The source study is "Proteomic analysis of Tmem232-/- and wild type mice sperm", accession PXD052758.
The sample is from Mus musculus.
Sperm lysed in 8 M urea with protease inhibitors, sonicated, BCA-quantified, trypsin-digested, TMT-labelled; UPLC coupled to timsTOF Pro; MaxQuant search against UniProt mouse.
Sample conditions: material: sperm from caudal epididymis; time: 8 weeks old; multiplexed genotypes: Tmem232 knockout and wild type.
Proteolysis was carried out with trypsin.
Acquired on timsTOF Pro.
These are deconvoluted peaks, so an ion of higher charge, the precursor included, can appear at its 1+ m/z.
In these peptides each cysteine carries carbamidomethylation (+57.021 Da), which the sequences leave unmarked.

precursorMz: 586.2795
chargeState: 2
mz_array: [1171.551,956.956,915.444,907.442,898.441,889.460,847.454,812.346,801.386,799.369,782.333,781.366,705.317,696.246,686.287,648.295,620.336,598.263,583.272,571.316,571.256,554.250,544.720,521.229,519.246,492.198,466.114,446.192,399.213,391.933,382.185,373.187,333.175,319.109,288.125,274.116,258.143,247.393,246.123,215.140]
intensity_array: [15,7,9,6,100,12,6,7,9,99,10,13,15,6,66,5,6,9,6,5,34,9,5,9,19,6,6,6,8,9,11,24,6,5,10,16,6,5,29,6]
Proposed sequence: CLVLDGDSHR (99%)
Mods: only the fixed ones
Chemical formula: C47H78N16O17S
Mass error: -0.6 ppm
Share of listed intensity explained: 64%
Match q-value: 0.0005
Source protein: Zinc finger FYVE domain-containing protein 21 (Zfyve21, Q8VCM3)
Position in protein: 146-155
Species: Mus musculus
Order taken from the database: C1-L2, G6-D7, S8-R10
Ions assigned:
246.12 a(2)
373.19 b(3)
382.19 y(3)-NH3
399.21 y(3)
571.26 y(5)
686.29 y(6)
781.37 y(7)-H2O
782.33 y(7)-NH3
799.37 y(7)
898.44 y(8)
1171.55 precursor